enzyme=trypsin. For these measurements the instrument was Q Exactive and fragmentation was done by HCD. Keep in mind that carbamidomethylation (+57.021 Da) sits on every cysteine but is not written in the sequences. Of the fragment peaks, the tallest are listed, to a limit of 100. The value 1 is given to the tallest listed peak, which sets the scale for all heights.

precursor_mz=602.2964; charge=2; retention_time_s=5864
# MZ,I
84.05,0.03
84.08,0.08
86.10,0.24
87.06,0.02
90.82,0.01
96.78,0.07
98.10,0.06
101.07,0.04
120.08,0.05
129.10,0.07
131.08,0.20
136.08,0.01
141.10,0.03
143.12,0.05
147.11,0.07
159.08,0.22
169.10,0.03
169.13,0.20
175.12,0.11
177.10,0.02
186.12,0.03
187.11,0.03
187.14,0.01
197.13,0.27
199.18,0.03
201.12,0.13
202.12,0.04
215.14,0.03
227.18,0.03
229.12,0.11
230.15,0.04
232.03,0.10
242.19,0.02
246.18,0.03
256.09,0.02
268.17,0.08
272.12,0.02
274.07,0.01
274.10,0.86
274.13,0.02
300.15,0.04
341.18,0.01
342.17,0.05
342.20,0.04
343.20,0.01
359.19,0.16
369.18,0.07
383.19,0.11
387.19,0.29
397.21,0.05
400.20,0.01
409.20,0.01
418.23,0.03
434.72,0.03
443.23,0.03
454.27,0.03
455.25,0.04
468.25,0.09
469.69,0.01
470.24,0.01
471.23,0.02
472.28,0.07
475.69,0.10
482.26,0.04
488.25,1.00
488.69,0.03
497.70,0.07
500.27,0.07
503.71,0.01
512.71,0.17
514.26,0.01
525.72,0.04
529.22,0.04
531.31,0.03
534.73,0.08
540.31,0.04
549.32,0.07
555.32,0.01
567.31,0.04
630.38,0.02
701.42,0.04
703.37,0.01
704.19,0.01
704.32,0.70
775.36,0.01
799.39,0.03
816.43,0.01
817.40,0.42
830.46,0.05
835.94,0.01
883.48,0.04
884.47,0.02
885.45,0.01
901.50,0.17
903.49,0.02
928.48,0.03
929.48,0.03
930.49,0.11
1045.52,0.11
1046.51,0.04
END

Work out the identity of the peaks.
imm. E-H2O: 84.05
imm. L/I: 86.10
a2: 131.08
b2: 159.08
y1: 175.12
int LT-CO: 187.14
int LT-H2O: 197.13
int LL-CO: 199.18
int DL-CO: 201.12
int LT: 215.14
int LL: 227.18
int DL: 229.12
b3-H2O: 256.09
b3: 274.10
int ADL: 300.15
int DLL: 342.20
a4: 359.19
b4-H2O: 369.18
b4: 387.19
y7-H2O 2+: 400.20
y7 2+: 409.20
y4-H2O: 470.24
a5: 472.28
b5-H2O: 482.26
y4: 488.25
b5: 500.27
y9-H2O 2+: 514.26
y6: 704.32
y7-H2O: 799.39
y7: 817.40
y8: 930.49
y9: 1045.52

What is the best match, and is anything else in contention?
* SADLLTDPSER, confident, 99%